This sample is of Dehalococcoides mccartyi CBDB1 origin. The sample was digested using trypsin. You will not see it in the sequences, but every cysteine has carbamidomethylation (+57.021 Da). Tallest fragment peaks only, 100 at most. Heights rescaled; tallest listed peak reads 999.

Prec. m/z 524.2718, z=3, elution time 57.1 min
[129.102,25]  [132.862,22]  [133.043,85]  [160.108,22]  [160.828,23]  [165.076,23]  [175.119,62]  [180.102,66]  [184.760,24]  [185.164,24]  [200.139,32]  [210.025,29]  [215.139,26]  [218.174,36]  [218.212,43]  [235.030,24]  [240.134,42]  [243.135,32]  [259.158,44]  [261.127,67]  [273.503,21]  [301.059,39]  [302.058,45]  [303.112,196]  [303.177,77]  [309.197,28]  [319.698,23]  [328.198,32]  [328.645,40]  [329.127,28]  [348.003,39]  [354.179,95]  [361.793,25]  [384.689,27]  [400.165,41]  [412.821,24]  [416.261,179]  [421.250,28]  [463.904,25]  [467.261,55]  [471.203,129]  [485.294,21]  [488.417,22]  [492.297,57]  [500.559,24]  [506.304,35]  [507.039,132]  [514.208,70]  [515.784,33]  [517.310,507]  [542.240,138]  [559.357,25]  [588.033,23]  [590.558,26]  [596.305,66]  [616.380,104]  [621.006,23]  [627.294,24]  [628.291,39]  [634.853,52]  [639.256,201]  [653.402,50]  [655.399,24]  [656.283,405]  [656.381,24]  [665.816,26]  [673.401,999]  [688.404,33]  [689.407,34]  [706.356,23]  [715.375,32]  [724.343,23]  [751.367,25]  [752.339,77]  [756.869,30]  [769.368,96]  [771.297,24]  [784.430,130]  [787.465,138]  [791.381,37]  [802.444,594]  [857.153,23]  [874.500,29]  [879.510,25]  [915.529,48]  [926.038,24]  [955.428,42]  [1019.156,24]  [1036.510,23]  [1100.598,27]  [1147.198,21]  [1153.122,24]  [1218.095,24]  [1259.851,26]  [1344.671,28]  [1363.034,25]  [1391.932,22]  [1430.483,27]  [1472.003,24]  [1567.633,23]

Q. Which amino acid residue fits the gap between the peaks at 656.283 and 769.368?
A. With a residue mass of 113.084, leucine or isoleucine (L/I) matches the gap of 113.085.

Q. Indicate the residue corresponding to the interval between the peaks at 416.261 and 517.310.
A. Between the peaks lies a gap of 101.049, matching threonine (T), for which the residue mass is 101.048.

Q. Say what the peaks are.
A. y1 +R (175.119) | y2 +Q (303.177) | y3 +L (416.261) | y4 +T (517.310) | y4^2 (259.158) | y5 +V (616.380) | y6 +G (673.401) | y7 +E (802.444) | y8 +I (915.529) | y10 +AN (1100.598) | y12^2 +PA (634.853) | b3 +AAC (303.112) | b4 +P (400.165) | b5 +A (471.203) | b6 +A (542.240) | b7 +N (656.283) | b8 +I (769.368) | b10 +EG (955.428) | y6-18^2 (328.198) | y7-18 (784.430) | y13-17^2 (706.356) | b7-17 (639.256) | b8-17 (752.339) | a7 (628.291) | int(TL) (215.139) | int(PAA) (240.134) | int(IE) (243.135) | int(ACP) (329.127) | int(PAAN) (354.179) | int(PAANI) (467.261) | int(PAANIE) (596.305) | imm(C(cam)) (133.043)

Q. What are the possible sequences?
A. AACPAANIEGVTLQR - almost certain

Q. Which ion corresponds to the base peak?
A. For m/z 673.401, the assignment is y6: the last 6 residues (GVTLQR), charge 1+.

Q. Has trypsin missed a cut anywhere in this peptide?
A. No, none.

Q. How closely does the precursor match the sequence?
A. Computed m/z 524.2717, giving +0.2 ppm error.

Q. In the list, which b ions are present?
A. b3, b4, b5, b6, b7, b8 and b10.